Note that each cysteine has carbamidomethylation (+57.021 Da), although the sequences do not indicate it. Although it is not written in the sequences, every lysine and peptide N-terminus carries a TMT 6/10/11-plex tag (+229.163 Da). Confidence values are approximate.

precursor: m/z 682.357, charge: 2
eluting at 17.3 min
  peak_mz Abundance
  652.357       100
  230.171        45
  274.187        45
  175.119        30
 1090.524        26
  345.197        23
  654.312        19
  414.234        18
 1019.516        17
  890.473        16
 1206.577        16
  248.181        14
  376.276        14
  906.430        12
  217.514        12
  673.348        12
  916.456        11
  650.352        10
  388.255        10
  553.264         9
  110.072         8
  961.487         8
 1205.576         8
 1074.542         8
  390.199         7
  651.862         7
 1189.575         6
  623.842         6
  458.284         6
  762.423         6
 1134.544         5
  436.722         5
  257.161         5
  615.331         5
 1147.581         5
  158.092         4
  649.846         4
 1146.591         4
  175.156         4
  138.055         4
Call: DLGGSSSGAEVR
Match confidence: very likely, 90%
Bonds covered: 5 of 11 | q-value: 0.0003 | Neutral mass: 1362.699 Da
Peak annotations: cleaved tag at 230.17 | y2 at 274.19 | y1 at 175.12 | b10 at 1090.52 | b1 at 345.20 | y11 at 1019.52 | y10 at 906.43 | p-18^2 at 673.35 | b9 at 961.49 | b2 at 458.28 | y2-17 at 257.16 | y1-17 at 158.09

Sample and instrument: Organism of origin: Rattus norvegicus. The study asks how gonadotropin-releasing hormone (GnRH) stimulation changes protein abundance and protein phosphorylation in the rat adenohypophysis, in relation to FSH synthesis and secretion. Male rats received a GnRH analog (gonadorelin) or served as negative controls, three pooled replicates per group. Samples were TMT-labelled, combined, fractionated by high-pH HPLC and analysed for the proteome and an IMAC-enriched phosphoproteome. Sample details: material: adenohypophysis; multiplexed conditions: negative control and GnRH (gonadorelin) treated. Protein digestion was performed with trypsin. The instrument was Q Exactive HF, and the fragmentation method was HCD.